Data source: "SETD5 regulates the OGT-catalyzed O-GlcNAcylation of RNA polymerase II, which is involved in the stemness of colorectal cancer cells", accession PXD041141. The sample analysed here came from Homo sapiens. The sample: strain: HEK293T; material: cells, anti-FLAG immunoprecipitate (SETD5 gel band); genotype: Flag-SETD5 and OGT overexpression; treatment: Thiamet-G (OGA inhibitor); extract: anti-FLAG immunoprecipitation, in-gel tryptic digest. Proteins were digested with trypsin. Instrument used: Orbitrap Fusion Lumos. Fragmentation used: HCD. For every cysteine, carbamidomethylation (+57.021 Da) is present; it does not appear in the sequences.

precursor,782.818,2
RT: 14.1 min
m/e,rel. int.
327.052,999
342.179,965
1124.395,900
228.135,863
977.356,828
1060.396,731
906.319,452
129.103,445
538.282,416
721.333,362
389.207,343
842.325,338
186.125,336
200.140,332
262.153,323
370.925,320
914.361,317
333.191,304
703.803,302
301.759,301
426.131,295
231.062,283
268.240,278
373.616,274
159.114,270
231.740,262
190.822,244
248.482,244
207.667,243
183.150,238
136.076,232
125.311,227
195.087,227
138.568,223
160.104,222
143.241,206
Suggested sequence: INNVM[Oxidation]AM[Oxidation]CEYCK
Confidence: 0.90
Other candidates: none in contention
Modified residues: oxidation on M5 and oxidation on M7 | Formula: C62H101N17O22S4 | Monoisotopic mass: 1563.6190 Da | Matched intensity: 43% | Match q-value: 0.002 | Measured neutral mass: 1563.621 Da | Residues the ladder does not order: I1-N2, M7-K12
Assigned peaks: b3 = 342.18; y8 = 1124.40; b2 = 228.14; y7 = 977.36; y8-CH4SO = 1060.40; y6 = 906.32; y1-H2O = 129.10; y6-CH4SO = 842.33; a2 = 200.14; Imm-Y = 136.08